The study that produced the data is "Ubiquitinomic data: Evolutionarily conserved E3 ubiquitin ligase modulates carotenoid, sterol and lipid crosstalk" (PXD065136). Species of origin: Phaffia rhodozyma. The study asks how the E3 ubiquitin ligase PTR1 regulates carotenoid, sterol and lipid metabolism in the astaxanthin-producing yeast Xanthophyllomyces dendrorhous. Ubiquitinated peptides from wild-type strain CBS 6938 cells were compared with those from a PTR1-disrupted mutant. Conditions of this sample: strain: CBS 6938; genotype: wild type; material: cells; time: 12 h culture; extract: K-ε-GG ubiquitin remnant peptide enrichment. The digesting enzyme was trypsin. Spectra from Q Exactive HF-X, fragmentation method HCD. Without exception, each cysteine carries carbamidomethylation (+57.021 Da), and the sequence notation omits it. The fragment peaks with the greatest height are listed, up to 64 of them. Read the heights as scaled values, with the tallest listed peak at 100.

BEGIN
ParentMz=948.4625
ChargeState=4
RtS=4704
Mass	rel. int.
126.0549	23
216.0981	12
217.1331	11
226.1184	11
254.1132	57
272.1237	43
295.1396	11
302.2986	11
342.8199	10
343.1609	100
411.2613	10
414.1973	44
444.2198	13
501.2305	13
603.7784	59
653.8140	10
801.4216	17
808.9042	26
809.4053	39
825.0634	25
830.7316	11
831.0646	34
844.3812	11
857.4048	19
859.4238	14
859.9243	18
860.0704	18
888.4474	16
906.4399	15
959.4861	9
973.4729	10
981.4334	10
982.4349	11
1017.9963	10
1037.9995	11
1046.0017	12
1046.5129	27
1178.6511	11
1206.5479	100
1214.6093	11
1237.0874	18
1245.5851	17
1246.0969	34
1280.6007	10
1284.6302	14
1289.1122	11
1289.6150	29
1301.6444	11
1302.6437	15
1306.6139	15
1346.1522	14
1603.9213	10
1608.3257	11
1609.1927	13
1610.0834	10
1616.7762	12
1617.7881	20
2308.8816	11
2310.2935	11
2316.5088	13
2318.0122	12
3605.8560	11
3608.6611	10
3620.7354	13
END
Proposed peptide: [Acetyl]-TQAASK[GG]NPFLSPSNTGTSQTPTLVPQHTSSSYGSR
Confidence: very likely, 90%
Mods: acetylation on the N-terminus and a diglycine remnant of ubiquitin on K6
Calculated mass: 3789.8194 Da
Mass error: +0.4 ppm
Intensity explained: 67%
Bond coverage: 14 of 34
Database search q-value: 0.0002
Taxon: Phaffia rhodozyma
Annotation: 216.0981 is int NT, 226.1184 is int PQ, 254.1132 is b2-18, 272.1237 is b2, 343.1609 is b3, 411.2613 is int PTLV, 414.1973 is b4, 444.2198 is int SK[GG]N, 501.2305 is b5, 603.7784 is y11^2, 808.9042 is y15^2, 809.4053 is y15^2 13C, 830.7316 is y24^3, 844.3812 is y8, 857.4048 is b7, 859.4238 is y16^2, 859.9243 is y16^2 13C, 973.4729 is b18^2, 981.4334 is y9, 982.4349 is y9 13C, 1046.0017 is y20^2, 1206.5479 is y11, 1214.6093 is b10, 1237.0874 is y24-17^2, 1245.5851 is y24^2, 1246.0969 is y24^2 13C, 1280.6007 is y25-17^2, 1284.6302 is b11-17, 1289.1122 is y25^2, 1289.6150 is y25^2 13C, 1301.6444 is b11, 1302.6437 is b11 13C, 1616.7762 is y15, 1617.7881 is y15 13C